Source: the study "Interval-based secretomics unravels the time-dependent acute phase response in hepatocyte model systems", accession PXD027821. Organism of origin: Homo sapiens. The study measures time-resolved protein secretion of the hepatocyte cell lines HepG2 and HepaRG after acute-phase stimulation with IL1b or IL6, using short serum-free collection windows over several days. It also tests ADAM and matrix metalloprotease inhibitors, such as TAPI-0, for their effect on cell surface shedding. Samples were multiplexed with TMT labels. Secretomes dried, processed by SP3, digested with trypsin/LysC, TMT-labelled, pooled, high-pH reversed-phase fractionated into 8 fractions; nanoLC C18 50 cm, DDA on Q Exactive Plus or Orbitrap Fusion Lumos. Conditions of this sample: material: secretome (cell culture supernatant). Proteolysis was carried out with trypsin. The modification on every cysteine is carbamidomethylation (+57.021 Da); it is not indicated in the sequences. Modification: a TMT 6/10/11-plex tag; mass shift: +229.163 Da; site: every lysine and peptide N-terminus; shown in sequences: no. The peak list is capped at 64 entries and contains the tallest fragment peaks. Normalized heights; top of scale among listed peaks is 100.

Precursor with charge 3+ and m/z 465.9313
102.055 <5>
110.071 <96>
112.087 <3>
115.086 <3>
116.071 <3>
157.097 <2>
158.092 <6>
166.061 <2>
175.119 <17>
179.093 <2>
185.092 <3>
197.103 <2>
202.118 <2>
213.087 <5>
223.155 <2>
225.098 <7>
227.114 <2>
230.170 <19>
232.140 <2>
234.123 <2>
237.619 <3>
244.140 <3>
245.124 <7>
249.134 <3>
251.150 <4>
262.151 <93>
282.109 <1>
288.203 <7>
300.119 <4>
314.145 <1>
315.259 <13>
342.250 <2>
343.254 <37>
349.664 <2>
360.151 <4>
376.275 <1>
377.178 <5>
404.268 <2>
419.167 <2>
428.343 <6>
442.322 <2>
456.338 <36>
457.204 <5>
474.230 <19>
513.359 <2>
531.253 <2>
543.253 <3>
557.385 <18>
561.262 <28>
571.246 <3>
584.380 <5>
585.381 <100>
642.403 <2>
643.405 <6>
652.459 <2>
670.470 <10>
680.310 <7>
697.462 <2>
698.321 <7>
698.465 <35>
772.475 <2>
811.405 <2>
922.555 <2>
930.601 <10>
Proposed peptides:
1. LIELHSPDSR (99%)
Chemical formula: C58[13C]4H103N16[15N]O19
Calculated mass: 1394.7721 Da
Explained intensity: 89%
Cleavages seen: 9 of 9
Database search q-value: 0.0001
Taxon: Homo sapiens
Residues the ladder does not order: none
Peaks accounted for:
- 175.119: y1
- 262.151: y2
- 377.178: y3
- 474.230: y4
- 237.619: y4++
- 561.262: y5
- 698.321: y6
- 349.664: y6++
- 811.405: y7
- 343.254: b1
- 456.338: b2
- 585.381: b3
- 698.465: b4
- 922.555: b6
- 158.092: y1-NH3
- 244.140: y2-H2O
- 245.124: y2-NH3
- 360.151: y3-NH3
- 457.204: y4-NH3
- 543.253: y5-H2O
- 680.310: y6-H2O
- 315.259: a1
- 428.343: a2
- 557.385: a3
- 670.470: a4
- 157.097: int(SP-CO)
- 185.092: int(SP)
- 197.103: int(HS-CO)
- 213.087: int(PD)
- 223.155: int(LH-CO)
- 225.098: int(HS)
- 251.150: int(LH)
- 282.109: int(SPD-H2O)
- 300.119: int(SPD)
- 102.055: imm E
- 110.071: imm H
- 112.087: imm R-NH3
- 230.170: cleaved tag